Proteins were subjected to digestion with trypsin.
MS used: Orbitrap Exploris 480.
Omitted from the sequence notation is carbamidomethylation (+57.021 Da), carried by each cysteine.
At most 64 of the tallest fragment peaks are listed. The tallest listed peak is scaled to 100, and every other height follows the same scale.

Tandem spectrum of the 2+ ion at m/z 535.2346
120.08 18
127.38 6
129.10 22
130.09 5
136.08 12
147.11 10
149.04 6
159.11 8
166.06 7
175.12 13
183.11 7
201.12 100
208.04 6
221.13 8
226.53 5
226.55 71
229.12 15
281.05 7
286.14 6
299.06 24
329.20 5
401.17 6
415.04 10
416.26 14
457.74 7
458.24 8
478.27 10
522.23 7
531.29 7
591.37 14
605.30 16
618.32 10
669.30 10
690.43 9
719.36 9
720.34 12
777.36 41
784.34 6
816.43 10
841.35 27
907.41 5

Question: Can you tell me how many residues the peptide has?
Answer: The peptide has 9 residues.

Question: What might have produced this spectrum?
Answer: DLGDFEAM(ox)R 99%

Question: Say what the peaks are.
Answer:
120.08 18 imm(F)
127.38 6 ?
129.10 22 ?
130.09 5 ?
136.08 12 ?
147.11 10 ?
149.04 6 ?
159.11 8 ?
166.06 7 ?
175.12 13 y1
183.11 7 ?
201.12 100 a2
208.04 6 ?
221.13 8 ?
226.53 5 ?
226.55 71 ?
229.12 15 b2
281.05 7 ?
286.14 6 b3
299.06 24 ?
329.20 5 y3-CH4SO
401.17 6 b4
415.04 10 ?
416.26 14 ?
457.74 7 ?
458.24 8 y4-CH4SO
478.27 10 ?
522.23 7 y4
531.29 7 ?
591.37 14 ?
605.30 16 y5-CH4SO
618.32 10 ?
669.30 10 y5
690.43 9 ?
719.36 9 ?
720.34 12 ?
777.36 41 y7-CH4SO
784.34 6 y6
816.43 10 ?
841.35 27 y7
907.41 5 ?
Apparently also in the isolation window: VGALHIVPPTSDAAVR [z=3] - 416.26 is y4; 531.29 is y5; 618.32 is y6; 690.43 is b7; 816.43 is y8